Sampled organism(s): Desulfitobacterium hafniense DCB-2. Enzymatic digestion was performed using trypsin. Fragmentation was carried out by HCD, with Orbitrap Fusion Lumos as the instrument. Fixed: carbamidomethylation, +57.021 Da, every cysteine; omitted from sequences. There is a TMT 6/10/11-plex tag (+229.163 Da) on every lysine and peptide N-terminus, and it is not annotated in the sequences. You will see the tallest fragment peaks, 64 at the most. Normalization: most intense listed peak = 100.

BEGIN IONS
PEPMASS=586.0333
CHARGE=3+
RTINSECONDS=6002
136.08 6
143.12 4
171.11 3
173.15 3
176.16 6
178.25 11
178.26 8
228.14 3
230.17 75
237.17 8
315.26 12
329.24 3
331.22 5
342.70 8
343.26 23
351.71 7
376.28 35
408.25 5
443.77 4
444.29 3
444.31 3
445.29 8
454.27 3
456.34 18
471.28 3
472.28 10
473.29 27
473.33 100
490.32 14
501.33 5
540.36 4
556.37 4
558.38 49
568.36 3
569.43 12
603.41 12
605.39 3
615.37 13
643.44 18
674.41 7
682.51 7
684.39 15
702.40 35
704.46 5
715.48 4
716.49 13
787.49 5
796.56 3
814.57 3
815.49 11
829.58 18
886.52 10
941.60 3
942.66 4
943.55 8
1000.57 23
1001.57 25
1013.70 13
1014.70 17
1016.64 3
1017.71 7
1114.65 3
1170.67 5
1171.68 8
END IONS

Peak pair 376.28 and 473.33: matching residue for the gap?
Gap 97.05: proline (P), residue mass 97.05.

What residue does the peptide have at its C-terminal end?
K (lysine).

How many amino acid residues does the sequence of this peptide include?
It has 14 residues.

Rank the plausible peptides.
* TLGNSLAGGLGLPK (0.99)

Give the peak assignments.
| m/z | ion |
|---|---|
| 228.14 | int GGL |
| 230.17 | cleaved tag |
| 237.17 | y2²⁺ |
| 331.22 | b1 |
| 376.28 | y1 |
| 444.31 | b2 |
| 473.33 | y2 |
| 501.33 | b3 |
| 615.37 | b4 |
| 643.44 | y4 |
| 674.41 | a5 |
| 684.39 | b5-H2O |
| 702.40 | b5 |
| 787.49 | a6 |
| 815.49 | b6 |
| 886.52 | b7 |
| 941.60 | y8 |
| 943.55 | b8 |
| 1000.57 | b9 |
| 1001.57 | b9+i |
| 1170.67 | b11 |

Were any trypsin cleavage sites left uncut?
Count: 0.